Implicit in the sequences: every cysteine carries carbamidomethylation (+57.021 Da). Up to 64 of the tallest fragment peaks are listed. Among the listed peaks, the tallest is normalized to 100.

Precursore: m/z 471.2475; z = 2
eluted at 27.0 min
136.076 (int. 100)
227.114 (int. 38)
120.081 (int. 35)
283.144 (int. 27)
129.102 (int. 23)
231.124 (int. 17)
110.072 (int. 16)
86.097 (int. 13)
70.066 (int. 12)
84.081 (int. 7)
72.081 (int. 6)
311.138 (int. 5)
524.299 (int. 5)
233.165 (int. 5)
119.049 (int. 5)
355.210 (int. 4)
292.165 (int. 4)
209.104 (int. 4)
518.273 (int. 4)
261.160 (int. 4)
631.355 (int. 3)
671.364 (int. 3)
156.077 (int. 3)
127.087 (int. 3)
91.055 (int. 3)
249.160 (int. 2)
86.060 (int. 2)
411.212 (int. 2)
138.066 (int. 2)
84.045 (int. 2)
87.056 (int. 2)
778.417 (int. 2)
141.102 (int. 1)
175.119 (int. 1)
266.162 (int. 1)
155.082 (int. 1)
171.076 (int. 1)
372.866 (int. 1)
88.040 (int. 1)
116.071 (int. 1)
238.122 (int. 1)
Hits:
- YFLYKHA | 99%
Modifications: none
Molecular formula: C48H64N10O10
Calculated monoisotopic mass: 940.4807 Da
Mass error: -0.3 ppm
Matched intensity: 73%
Bonds covered: 5 of 6
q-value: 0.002
Residues the ladder does not order: H6-A7
Identified fragments: {"K-NH3 immonium": 84.08, "L/I immonium": 86.10, "H immonium": 110.07, "F immonium": 120.08, "Y immonium": 136.08, "y2-H2O": 209.10, "y2": 227.11, "FL-CO internal": 233.17, "FL internal": 261.16, "KH internal": 266.16, "a2": 283.14, "YK internal": 292.17, "b2": 311.14, "y3": 355.21, "y4": 518.27, "y5": 631.36, "y6": 778.42}

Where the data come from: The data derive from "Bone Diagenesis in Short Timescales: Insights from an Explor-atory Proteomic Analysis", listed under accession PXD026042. Species sampled: Rattus rattus. Proteolysis: trypsin. Instrument used: Q Exactive HF.